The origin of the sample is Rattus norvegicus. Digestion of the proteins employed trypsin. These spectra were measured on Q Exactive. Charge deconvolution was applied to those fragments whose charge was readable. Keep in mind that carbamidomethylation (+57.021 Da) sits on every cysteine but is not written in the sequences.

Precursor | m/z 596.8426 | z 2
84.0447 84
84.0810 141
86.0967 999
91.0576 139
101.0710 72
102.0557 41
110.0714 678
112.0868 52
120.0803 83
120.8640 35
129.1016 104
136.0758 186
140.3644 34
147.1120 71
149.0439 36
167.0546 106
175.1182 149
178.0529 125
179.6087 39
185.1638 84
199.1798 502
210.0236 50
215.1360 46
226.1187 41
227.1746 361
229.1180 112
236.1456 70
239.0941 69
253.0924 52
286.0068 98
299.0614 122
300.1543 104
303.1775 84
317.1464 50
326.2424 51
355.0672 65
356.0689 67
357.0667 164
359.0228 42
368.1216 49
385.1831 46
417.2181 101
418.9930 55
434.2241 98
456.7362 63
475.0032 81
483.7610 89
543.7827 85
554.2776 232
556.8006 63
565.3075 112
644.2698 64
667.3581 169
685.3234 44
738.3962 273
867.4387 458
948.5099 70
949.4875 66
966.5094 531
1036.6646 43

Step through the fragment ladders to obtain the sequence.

Precursor neutral mass is 1191.671 Da (m/z 596.8426, charge state 2+).

Beginning at water plus a proton (19.018), read the y ions from the C-terminus:
y1 175.1182: +156.1004 = R
y2 303.1775: +128.0593 = Q
y3 417.2181: +114.0406 = N
y4 554.2776: +137.0595 = H
y5 667.3581: +113.0805 = L/I
y6 738.3962: +71.0381 = A
y7 867.4387: +129.0425 = E
y8 966.5094: +99.0707 = V
Last y ion to MH+: 226.17 = a gap consistent with L/I + L/I

Take a proton (1.007) as the start and read the b series from the N-terminus:
b2 227.1746: +226.1673 = a gap consistent with L/I + L/I
b3 326.2424: +99.0678 = V

From these steps alone: [gap 226.1673]VEALHNQR. I and L are not distinguished.

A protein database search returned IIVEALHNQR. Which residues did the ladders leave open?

226.1673 Da is II, whose residues add up to 226.168.
The whole peptide comes to 1191.672 Da, against 1191.671 measured.

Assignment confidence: high, 99%
Peaks accounted for: 84.0447 [immonium E-H2O], 86.0967 [immonium L/I], 101.0710 [immonium Q], 102.0557 [immonium E], 110.0714 [immonium H], 112.0868 [immonium R-NH3], 175.1182 [y1], 199.1798 [a2], 227.1746 [b2], 229.1180 [int VE], 300.1543 [int VEA], 303.1775 [y2], 326.2424 [b3], 417.2181 [y3], 434.2241 [y7++], 483.7610 [y8++], 554.2776 [y4], 667.3581 [y5], 738.3962 [y6], 867.4387 [y7], 949.4875 [y8-NH3], 966.5094 [y8]